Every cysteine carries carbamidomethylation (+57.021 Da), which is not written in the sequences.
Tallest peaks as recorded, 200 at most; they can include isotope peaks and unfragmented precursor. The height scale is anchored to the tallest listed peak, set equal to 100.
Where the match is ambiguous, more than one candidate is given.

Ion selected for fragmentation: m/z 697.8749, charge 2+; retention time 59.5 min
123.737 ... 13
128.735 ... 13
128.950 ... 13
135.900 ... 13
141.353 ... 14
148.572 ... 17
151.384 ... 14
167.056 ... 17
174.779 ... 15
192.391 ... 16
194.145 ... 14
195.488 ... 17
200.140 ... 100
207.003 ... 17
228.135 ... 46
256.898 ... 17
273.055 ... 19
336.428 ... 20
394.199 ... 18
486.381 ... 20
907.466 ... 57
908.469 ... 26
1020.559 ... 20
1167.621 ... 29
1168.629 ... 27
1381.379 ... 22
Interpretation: NIFIYNLNQQK
Chance of being right: 0.90
Runners-up: none in contention
Modified residues: none | Elemental formula: C64H99N17O18 | Error: -0.1 ppm | Share of listed intensity explained: 50% | Backbone bonds with an ion: 3 of 10 | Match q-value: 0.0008 | Protein's organism: Plasmodium berghei | Order taken from the database: N1-I2, Y5-K11
Peak labels:
a2+	200.140
b2+	228.135
y7+	907.466
y7+ iso1	908.469
y8+	1020.559
y9+	1167.621
y9+ iso1	1168.629

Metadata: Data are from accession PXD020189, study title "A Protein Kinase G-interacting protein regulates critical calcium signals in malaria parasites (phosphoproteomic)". The biological material was derived from Plasmodium berghei ANKA. Protease used: trypsin. The data come from Orbitrap Fusion Lumos.